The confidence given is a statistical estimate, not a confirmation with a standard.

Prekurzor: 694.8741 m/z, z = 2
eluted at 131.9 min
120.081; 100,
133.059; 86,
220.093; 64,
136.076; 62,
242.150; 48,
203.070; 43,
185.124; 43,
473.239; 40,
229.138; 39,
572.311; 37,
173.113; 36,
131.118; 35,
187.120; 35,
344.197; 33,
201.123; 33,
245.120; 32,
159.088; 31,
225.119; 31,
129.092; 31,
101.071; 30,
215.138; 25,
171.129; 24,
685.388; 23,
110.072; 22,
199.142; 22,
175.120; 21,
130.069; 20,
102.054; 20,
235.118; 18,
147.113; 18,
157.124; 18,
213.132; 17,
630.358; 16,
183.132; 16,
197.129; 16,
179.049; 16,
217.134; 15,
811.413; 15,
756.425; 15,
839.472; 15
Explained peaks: 133.06 [y1 +N], 220.09 [y2 +S], 242.15 [b2 +LQ], 203.07 [y2-17], 344.20 [PFV internal], 473.24 [PFVE internal], 572.31 [PFVEV internal], 685.39 [PFVEVL internal], 101.07 [imm Q], 102.05 [imm E], 120.08 [imm F]
Candidate sequences:
1. LQPFVEVLATASN [50%]
2. other [50%]
Precursor neutral mass: 1387.734 Da

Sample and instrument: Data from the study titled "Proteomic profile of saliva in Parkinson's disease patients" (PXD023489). Sample species: Homo sapiens. Saliva in urea buffer, reduced with TCEP, alkylated with IAA, SP3 bead cleanup, trypsin/Lys-C digestion; nanoAcquity BEH C18 nanoLC (160 min gradient) coupled to Q Exactive, data-dependent top-12, label-free. Sample conditions: material: saliva. Proteolysis was carried out with trypsin. The mass spectrometer was Q Exactive.